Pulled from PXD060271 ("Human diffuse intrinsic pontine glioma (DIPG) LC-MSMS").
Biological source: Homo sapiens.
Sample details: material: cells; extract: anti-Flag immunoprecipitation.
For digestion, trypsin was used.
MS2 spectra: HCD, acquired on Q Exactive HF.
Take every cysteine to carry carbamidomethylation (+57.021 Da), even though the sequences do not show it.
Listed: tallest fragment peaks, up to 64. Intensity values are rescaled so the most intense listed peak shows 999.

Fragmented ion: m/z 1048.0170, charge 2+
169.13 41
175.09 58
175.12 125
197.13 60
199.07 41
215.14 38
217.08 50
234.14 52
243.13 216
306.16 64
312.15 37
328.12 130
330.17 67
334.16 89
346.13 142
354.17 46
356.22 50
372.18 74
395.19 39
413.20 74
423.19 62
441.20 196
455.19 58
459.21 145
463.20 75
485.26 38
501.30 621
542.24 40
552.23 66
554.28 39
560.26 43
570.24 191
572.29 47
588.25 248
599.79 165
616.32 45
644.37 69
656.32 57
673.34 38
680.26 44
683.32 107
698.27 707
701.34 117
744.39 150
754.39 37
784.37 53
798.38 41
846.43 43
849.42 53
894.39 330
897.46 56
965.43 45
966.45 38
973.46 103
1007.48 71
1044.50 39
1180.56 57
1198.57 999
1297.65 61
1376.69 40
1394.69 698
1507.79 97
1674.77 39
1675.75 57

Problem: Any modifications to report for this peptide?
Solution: Nope.

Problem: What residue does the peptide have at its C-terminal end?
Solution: Lysine, K.

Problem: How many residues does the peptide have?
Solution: 22 amino acid residues.

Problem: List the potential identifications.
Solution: ESELELPVPGAGGDGADPGLSK [very strong]

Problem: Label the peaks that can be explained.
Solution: 234.14 -> y2 +SK, 501.30 -> y5 +PGL, 616.32 -> y6 +D, 744.39 -> y8 +GA, 973.46 -> y11 +GGD, 1044.50 -> y12 +A, 1198.57 -> y14 +PG, 599.79 -> y14(2+), 1297.65 -> y15 +V, 1394.69 -> y16 +P, 1507.79 -> y17 +L, 754.39 -> y17(2+), 217.08 -> b2 +ES, 346.13 -> b3 +E, 459.21 -> b4 +L, 588.25 -> b5 +E, 701.34 -> b6 +L, 798.38 -> b7 +P, 897.46 -> b8 +V, 1180.56 -> y14-H2O, 1376.69 -> y16-H2O, 199.07 -> b2-H2O, 328.12 -> b3-H2O, 441.20 -> b4-H2O, 570.24 -> b5-H2O, 683.32 -> b6-H2O, 560.26 -> a5, 673.34 -> a6, 169.13 -> internal-PV-CO, 197.13 -> internal-PV, 215.14 -> internal-EL-CO, 243.13 -> internal-EL, 312.15 -> internal-SEL-H2O, 330.17 -> internal-SEL, 354.17 -> internal-ELE-H2O, 356.22 -> internal-LEL, 372.18 -> internal-ELE, 455.19 -> internal-PGAGGD, 485.26 -> internal-ELEL

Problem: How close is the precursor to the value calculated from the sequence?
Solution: The error is +3.7 ppm relative to the theoretical m/z of 1048.0131.

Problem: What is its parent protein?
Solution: Isoform 6 of RNA binding protein fox-1 homolog 2 (RBFOX2, O43251-6), residues 25 to 46.

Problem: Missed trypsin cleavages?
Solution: Missed cleavages: none.